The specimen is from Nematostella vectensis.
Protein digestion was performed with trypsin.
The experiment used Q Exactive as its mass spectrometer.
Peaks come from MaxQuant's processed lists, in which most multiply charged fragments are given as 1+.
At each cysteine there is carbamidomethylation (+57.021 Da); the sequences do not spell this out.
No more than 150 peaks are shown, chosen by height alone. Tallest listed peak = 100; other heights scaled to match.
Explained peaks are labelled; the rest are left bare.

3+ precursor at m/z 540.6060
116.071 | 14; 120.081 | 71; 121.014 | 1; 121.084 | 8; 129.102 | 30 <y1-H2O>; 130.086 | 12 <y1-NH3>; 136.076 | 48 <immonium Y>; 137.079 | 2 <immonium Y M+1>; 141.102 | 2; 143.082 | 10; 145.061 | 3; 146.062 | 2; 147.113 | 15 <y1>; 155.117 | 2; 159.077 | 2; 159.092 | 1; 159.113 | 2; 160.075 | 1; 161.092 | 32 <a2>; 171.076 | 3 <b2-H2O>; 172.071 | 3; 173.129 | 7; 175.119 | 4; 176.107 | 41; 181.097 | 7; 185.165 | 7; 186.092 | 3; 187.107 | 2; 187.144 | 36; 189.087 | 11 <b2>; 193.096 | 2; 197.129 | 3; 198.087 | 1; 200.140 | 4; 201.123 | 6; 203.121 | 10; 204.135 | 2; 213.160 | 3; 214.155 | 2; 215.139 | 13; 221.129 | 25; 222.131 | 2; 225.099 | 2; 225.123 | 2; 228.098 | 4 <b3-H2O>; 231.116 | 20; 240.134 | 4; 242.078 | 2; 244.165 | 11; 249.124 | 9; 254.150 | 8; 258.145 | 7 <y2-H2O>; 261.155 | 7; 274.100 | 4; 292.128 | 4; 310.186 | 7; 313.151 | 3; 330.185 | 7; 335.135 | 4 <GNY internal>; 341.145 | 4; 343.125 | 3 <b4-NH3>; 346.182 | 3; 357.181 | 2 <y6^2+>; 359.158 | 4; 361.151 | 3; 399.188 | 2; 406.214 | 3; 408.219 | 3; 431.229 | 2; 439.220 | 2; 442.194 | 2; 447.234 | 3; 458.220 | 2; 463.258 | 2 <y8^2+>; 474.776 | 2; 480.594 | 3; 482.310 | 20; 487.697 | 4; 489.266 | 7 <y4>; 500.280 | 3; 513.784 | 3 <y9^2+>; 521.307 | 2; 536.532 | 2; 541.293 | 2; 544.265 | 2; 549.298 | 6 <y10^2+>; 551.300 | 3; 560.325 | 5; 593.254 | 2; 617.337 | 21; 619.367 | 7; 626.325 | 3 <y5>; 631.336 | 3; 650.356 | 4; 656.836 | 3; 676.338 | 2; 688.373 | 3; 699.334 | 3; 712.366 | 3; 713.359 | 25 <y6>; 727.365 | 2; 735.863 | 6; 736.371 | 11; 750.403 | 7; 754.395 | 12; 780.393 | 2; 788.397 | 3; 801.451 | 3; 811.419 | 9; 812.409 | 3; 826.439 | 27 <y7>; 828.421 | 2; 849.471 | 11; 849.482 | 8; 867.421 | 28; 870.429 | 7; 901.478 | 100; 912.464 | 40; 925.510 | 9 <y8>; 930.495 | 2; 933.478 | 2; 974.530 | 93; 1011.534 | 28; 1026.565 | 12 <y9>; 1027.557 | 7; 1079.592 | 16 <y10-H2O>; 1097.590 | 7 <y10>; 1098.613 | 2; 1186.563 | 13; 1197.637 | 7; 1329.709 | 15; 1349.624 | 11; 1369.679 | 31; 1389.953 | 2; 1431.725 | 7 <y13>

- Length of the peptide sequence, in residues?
  Residues: 15.

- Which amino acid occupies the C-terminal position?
  K = lysine.

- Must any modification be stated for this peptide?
  None.

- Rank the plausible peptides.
  TSGNYATVISHNVEK
Estimated probability: 99%

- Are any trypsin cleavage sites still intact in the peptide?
  No.

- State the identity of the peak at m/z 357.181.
  The m/z 357.181 peak is y6^2+, meaning the last 6 residues (SHNVEK), charge 2+.